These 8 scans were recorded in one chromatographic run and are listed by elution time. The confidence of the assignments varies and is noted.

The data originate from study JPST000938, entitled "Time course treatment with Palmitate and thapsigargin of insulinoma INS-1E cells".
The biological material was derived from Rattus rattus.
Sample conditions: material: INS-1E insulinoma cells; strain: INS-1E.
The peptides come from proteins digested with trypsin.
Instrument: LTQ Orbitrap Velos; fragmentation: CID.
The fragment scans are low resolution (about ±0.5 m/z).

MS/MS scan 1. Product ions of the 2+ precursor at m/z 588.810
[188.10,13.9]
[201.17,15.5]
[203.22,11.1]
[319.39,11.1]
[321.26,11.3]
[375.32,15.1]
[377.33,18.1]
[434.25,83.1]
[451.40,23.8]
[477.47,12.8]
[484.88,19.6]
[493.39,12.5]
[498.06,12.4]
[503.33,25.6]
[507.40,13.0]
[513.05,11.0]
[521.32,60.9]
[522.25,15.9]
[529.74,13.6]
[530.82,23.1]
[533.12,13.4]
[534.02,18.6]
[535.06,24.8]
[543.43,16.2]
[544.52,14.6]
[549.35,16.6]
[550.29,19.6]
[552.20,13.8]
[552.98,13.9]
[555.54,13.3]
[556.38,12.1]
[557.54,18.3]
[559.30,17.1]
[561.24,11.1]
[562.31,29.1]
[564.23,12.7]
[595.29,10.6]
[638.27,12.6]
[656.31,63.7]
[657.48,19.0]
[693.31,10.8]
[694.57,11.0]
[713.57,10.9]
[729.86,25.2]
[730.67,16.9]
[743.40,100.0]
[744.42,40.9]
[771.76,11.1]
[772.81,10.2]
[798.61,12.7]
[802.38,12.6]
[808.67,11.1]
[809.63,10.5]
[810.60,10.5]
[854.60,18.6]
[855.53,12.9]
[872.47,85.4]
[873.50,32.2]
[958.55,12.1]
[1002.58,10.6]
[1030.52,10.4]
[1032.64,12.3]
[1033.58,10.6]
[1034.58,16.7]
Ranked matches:
  [iTRAQ8plex]-ESPPSAER (confidence 0.90)
PTMs: an iTRAQ 8-plex tag on the N-terminus | Formula: C42[13C]7H81N14[15N]O18 | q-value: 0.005 | Residues the ladder does not order: P4-S5, A6-E7
Peak labels:
375.32: y3
434.25: b1
493.39: a2
503.33: b2-H2O
521.32: b2
522.25: b2 iso1
559.30: y5
656.31: y6
657.48: y6 iso1
743.40: y7
744.42: y7 iso1
802.38: b5
1002.58: b7

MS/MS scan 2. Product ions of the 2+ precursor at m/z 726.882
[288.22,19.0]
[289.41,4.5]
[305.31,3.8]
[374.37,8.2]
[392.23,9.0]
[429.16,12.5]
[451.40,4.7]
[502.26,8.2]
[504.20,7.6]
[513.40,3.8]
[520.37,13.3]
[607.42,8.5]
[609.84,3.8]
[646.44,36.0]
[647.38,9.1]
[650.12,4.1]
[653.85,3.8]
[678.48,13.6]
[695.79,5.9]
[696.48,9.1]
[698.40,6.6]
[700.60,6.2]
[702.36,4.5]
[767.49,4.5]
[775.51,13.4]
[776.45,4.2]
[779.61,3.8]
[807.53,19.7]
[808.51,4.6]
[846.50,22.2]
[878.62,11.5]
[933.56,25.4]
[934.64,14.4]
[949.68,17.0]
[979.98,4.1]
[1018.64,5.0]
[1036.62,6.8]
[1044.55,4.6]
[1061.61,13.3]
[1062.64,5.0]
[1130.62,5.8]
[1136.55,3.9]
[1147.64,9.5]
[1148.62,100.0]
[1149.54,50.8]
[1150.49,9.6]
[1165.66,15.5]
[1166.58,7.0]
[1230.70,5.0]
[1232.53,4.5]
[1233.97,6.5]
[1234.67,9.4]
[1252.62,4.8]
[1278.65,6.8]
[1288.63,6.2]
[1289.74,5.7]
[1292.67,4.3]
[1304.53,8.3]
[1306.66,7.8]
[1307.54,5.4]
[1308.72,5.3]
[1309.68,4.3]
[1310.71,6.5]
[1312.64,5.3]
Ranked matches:
  [iTRAQ8plex]-SQSAEAASELR (confidence 0.99)
PTMs: an iTRAQ 8-plex tag on the N-terminus | Formula: C52[13C]7H101N18[15N]O23 | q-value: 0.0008 | Residues the ladder does not order: none
Peak labels:
288.22: y2 or y5++
392.23: b1
502.26: b2-H2O
520.37: b2
607.42: b3
646.44: y6
647.38: y6 iso1
678.48: b4
775.51: y7
776.45: y7 iso1
807.53: b5
808.51: b5 iso1
846.50: y8
878.62: b6
933.56: y9
934.64: y9 iso1
949.68: b7
1018.64: b8-H2O
1036.62: b8
1044.55: y10-NH3
1061.61: y10
1062.64: y10 iso1
1147.64: b9-H2O
1148.62: b9-NH3
1149.54: b9-NH3 iso1
1165.66: b9
1166.58: b9 iso1
1278.65: b10

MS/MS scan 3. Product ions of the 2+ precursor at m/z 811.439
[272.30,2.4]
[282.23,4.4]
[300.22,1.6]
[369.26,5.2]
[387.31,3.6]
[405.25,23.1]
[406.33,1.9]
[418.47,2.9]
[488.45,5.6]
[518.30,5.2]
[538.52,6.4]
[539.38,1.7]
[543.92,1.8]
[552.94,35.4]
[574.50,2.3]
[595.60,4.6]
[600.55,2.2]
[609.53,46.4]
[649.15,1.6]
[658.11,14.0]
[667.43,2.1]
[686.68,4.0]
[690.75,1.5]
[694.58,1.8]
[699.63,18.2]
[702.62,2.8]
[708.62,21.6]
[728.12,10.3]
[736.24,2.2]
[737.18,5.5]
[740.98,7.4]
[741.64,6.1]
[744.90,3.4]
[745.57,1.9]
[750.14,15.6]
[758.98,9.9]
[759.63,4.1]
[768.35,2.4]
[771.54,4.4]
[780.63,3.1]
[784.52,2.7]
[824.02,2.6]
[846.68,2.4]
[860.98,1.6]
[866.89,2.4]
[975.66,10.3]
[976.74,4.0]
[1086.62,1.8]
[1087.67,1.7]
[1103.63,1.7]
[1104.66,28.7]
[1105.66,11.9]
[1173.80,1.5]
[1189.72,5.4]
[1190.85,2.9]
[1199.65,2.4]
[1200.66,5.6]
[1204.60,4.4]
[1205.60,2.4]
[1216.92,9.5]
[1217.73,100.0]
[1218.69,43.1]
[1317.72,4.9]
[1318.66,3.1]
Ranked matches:
  [iTRAQ8plex]-LRQSGEELPTTS (confidence 0.98)
PTMs: an iTRAQ 8-plex tag on the N-terminus | Formula: C61[13C]7H116N19[15N]O25 | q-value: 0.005 | Residues the ladder does not order: S4-G5
Peak labels:
387.31: y4-H2O
405.25: y4
406.33: y4 iso1
418.47: b1
518.30: y5
552.94: b7++
574.50: b2
609.53: b8++
658.11: b9++
699.63: b10-H2O++
702.62: b3
708.62: b10++
750.14: b11-H2O++
758.98: b11++
771.54: b4-H2O
846.68: b5
975.66: b6
976.74: b6 iso1
1086.62: b7-H2O
1104.66: b7
1105.66: b7 iso1
1189.72: a8
1199.65: b8-H2O
1200.66: b8-NH3
1204.60: y11
1205.60: y11 iso1
1217.73: b8
1218.69: b8 iso1

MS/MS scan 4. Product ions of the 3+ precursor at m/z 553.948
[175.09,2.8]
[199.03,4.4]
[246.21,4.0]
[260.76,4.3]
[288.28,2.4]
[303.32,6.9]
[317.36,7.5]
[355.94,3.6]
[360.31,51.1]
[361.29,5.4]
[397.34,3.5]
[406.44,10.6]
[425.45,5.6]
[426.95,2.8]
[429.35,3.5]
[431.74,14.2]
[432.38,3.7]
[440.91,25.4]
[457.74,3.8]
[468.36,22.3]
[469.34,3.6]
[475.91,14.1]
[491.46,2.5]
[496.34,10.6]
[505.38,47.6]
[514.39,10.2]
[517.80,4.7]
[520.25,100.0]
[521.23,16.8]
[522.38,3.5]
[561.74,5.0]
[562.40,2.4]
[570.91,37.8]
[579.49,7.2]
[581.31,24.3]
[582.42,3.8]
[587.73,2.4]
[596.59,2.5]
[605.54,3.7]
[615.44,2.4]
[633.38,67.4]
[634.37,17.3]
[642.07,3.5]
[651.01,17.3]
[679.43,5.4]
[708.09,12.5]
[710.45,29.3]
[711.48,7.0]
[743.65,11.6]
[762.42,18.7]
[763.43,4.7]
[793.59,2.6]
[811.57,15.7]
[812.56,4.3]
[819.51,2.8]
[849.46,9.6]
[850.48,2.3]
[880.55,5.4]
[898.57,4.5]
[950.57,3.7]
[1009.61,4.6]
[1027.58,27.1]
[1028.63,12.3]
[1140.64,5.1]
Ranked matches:
  [iTRAQ8plex]-YIETSELC[Carbamidomethyl]GGAR (confidence 0.99)
PTMs: an iTRAQ 8-plex tag on the N-terminus and carbamidomethylation on C8 | Formula: C63[13C]7H114N19[15N]O24S | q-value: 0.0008 | Residues the ladder does not order: none
Peak labels:
175.09: y1
246.21: y2
260.76: y5++
303.32: y3
317.36: y6++
360.31: y4
361.29: y4 iso1
406.44: b4++
425.45: y8++
468.36: b1
469.34: b1 iso1
475.91: y9++
505.38: b6-H2O++
514.39: b6++
520.25: y5
521.23: y5 iso1
570.91: b7++
581.31: b2
582.42: b2 iso1
633.38: y6
634.37: y6 iso1
651.01: b8++
679.43: b9++
708.09: b10++
710.45: b3
711.48: b3 iso1
743.65: b11++
762.42: y7
763.43: y7 iso1
793.59: b4-H2O
811.57: b4
812.56: b4 iso1
849.46: y8
850.48: y8 iso1
880.55: b5-H2O
898.57: b5
950.57: y9
1009.61: b6-H2O
1027.58: b6
1028.63: b6 iso1
1140.64: b7

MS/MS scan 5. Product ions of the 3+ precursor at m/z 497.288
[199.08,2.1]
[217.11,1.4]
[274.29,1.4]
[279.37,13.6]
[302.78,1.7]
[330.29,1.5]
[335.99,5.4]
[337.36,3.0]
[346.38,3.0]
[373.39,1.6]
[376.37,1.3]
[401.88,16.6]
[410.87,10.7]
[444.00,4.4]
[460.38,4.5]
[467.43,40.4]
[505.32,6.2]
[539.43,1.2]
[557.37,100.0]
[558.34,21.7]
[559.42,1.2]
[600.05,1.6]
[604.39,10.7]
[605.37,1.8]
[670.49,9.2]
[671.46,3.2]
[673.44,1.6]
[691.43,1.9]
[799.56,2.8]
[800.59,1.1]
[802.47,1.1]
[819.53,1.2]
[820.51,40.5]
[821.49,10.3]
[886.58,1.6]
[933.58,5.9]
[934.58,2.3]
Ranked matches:
  [iTRAQ8plex]-AEVSELPSVVR (confidence 0.99)
PTMs: an iTRAQ 8-plex tag on the N-terminus | Formula: C58[13C]7H112N17[15N]O21 | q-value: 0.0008 | Residues the ladder does not order: A1-E2, S8-R11
Peak labels:
279.37: y5++
335.99: y6++
346.38: b4++
401.88: b5-H2O++
410.87: b5++
444.00: y8++
460.38: y4
467.43: b6++
505.32: b2
557.37: y5
558.34: y5 iso1
604.39: b3
605.37: b3 iso1
670.49: y6
671.46: y6 iso1
691.43: b4
799.56: y7
800.59: y7 iso1
820.51: b5
821.49: b5 iso1
886.58: y8
933.58: b6
934.58: b6 iso1

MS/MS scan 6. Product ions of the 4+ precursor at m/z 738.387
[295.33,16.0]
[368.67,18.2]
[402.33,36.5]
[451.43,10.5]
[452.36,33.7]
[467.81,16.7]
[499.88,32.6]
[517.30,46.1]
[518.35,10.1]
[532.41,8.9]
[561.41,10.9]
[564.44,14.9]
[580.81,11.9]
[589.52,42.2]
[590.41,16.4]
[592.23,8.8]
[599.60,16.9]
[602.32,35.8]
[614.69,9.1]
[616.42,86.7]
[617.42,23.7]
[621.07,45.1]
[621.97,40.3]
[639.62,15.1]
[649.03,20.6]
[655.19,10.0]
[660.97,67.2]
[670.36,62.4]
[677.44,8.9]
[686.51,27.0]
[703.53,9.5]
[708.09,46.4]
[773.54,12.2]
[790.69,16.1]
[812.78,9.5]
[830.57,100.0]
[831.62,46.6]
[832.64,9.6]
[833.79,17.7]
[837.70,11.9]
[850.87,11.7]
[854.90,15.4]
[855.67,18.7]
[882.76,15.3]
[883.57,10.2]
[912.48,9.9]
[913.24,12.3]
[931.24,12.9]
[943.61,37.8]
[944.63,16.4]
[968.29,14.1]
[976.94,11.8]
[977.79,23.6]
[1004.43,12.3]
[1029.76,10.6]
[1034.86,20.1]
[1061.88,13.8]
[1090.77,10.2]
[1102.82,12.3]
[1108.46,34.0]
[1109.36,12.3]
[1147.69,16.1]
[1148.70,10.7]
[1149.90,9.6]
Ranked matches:
  [iTRAQ8plex]-FHM[Oxidation]FDEDEK[iTRAQ8plex]GFITIVDVQR (confidence 0.99)
PTMs: an iTRAQ 8-plex tag on the N-terminus, oxidation on M3 and an iTRAQ 8-plex tag on K9 | Formula: C119[13C]14H204N32[15N]2O39S | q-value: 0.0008 | Residues the ladder does not order: D7-E8, T13-I14, V17-R19
Peak labels:
295.33: b2++
402.33: y3
452.36: b1
499.88: b5++
517.30: y4
518.35: y4 iso1
561.41: a2
589.52: b2
590.41: b2 iso1
602.32: b9+++
616.42: y5
617.42: y5 iso1
621.07: b10+++
670.36: b11+++
686.51: b8++
708.09: b12+++
790.69: y11++
830.57: y7
831.62: y7 iso1
912.48: y13++
931.24: b10++
943.61: y8
944.63: y8 iso1
1034.86: y15++
1090.77: y9
1108.46: y16++
1147.69: y10
1148.70: y10 iso1

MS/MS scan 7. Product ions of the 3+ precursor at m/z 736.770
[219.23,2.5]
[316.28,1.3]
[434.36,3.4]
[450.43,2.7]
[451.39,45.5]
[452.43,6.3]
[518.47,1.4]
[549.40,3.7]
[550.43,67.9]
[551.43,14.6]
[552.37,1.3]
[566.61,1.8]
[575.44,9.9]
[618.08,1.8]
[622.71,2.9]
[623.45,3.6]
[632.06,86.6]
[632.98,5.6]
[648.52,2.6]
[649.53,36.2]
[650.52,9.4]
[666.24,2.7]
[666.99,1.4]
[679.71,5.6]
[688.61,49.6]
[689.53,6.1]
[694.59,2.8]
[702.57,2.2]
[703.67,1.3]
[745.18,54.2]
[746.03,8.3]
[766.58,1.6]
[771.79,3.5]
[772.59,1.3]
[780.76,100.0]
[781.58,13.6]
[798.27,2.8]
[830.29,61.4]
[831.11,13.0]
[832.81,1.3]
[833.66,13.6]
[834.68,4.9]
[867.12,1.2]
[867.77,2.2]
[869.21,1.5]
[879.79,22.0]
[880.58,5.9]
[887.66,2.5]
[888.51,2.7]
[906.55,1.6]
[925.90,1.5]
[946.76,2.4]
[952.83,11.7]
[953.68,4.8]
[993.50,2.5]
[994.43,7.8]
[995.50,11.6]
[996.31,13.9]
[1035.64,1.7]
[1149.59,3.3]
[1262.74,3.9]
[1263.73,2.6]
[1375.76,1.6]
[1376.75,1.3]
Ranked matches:
  [iTRAQ8plex]-ETSGNLENLLLAVVK[iTRAQ8plex] (confidence 0.99)
PTMs: an iTRAQ 8-plex tag on the N-terminus and an iTRAQ 8-plex tag on K15 | Formula: C84[13C]14H170N24[15N]2O30 | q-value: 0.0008 | Residues the ladder does not order: E1-L6
Peak labels:
451.39: y1
452.43: y1 iso1
550.43: y2
551.43: y2 iso1
575.44: b8++
632.06: b9++
649.53: y3
650.52: y3 iso1
688.61: b10++
702.57: y4-H2O
703.67: y4-H2O iso1
745.18: b11++
780.76: b12++
830.29: b13++
833.66: y5
834.68: y5 iso1
879.79: b14++
888.51: b6-H2O
906.55: b6
946.76: y6
1035.64: b7
1149.59: b8
1262.74: b9
1263.73: b9 iso1
1375.76: b10
1376.75: b10 iso1

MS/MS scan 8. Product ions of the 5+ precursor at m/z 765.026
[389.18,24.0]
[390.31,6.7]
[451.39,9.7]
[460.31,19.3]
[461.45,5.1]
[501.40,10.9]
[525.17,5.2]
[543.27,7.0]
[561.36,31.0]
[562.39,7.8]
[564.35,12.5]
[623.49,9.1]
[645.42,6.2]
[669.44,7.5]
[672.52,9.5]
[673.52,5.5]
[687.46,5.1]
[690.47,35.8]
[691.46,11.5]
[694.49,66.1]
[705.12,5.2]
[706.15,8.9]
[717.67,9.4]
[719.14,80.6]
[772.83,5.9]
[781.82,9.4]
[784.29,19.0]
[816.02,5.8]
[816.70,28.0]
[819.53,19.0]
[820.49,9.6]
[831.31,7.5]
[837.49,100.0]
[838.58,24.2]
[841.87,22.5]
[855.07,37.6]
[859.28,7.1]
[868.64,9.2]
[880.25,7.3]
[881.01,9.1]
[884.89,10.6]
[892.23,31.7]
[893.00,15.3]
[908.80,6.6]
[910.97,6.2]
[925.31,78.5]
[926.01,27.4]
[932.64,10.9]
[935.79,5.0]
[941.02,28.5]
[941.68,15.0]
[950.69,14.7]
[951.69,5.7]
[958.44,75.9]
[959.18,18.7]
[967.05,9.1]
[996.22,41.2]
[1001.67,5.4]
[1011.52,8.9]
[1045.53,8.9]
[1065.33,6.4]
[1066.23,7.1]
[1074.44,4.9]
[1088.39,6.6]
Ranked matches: unassigned